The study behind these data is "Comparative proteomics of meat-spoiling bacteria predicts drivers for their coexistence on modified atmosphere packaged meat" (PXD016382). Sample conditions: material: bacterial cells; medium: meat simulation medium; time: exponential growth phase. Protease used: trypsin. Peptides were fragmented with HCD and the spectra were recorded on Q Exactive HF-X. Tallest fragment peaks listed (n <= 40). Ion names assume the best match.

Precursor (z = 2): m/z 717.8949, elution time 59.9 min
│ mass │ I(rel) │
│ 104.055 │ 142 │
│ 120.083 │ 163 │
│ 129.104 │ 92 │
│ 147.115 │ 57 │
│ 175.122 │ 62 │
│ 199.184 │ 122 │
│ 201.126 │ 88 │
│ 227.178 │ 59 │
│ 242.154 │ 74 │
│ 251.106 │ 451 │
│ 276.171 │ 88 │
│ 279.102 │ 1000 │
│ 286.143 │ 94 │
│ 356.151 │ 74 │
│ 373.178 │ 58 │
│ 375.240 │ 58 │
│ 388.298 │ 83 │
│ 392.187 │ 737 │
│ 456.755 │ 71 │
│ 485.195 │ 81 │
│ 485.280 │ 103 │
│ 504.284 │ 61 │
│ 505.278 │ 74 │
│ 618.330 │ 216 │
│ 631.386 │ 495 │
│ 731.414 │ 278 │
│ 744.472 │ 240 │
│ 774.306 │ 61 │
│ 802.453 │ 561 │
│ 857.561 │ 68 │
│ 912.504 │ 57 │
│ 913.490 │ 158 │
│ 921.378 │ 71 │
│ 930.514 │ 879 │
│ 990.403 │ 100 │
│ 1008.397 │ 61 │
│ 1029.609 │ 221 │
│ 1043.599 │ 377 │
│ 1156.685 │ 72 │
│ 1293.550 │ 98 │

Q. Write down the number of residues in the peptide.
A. Its length is 12 residues.

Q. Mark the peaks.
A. 175.122 y1 +R, 276.171 y2 +T, 375.240 y3 +V, 504.284 y4 +E, 618.330 y5 +N, 731.414 y6 +L, 802.453 y7 +A, 930.514 y8 +Q, 1043.599 y9 +I, 1156.685 y10 +L, 279.102 b2 +DY, 392.187 b3 +L, 505.278 b4 +I, 912.504 y8-H2O, 456.755 y8-H2O++, 913.490 b8-H2O, 251.106 a2, 199.184 int. LI-CO, 201.126 int. VT, 227.178 int. LI, 242.154 int. IQ

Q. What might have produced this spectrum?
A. DYLIQALNEVTR
ID confidence: very high, 99%
Close rivals: none

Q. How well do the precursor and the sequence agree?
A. The m/z calculates to 717.8830, so the error is +16.6 ppm.